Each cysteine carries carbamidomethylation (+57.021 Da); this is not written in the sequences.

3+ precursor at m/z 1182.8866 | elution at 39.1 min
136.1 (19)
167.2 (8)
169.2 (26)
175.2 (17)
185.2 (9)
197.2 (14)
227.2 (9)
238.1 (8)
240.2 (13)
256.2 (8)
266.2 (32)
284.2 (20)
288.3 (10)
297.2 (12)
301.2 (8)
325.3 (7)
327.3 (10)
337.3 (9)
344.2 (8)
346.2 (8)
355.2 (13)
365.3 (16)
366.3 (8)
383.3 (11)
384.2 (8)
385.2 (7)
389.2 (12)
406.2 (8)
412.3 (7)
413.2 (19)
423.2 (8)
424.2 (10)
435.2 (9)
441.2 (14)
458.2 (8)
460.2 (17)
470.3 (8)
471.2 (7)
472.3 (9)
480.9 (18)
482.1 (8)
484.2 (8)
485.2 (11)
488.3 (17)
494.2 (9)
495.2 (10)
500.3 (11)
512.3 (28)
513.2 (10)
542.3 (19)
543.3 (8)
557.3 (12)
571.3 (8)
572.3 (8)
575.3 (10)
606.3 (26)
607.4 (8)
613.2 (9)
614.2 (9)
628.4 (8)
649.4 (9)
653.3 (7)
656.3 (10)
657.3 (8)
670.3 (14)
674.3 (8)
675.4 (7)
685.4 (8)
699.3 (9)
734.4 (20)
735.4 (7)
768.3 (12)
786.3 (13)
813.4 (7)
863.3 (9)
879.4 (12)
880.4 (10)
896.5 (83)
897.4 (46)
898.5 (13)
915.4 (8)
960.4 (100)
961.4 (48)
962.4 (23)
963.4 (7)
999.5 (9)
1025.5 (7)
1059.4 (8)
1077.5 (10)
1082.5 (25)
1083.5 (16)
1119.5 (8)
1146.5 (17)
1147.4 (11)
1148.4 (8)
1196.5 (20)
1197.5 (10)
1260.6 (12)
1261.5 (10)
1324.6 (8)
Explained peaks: 175.2 -> y1 | 288.3 -> y2 | 435.2 -> y3 | 606.3 -> y5 | 734.4 -> y6 | 863.3 -> y7 | 960.4 -> y8 | 480.9 -> y8^2 | 1146.5 -> y10 | 1260.6 -> y11 | 389.2 -> b4 | 488.3 -> b5 | 575.3 -> b6 | 674.3 -> b7 | 1077.5 -> b12 | 656.3 -> b7-H2O | 1059.4 -> b12-H2O | 136.1 -> immonium Y | 607.4 -> y5 13C | 735.4 -> y6 13C | 961.4 -> y8 13C | 1147.4 -> y10 13C | 1261.5 -> y11 13C
Suggested sequence: AGYPVSVSSGATPAASNAPSVESAQNGEPEQGNM(ox)LR - 90%
Modified residues: oxidation on M34
Elemental formula: C146H232N44O57S
Theoretical neutral mass: 3545.6329 Da
Mass error: +1.4 ppm
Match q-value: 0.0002
Protein's organism: Escherichia coli
Measured neutral mass: 3545.638 Da
Residues the ladder does not order: A1-P4, S8-T12, P13-Q25, G27-E28, G32-N33

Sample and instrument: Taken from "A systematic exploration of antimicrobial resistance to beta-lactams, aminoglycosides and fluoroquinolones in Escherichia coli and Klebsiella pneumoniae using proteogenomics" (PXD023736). Source species: Escherichia coli. Digestion was done with trypsin. The measurements used Orbitrap Fusion Lumos as the mass spectrometer and HCD for fragmentation. Fragments were measured at unit resolution, so match them within 0.5 m/z.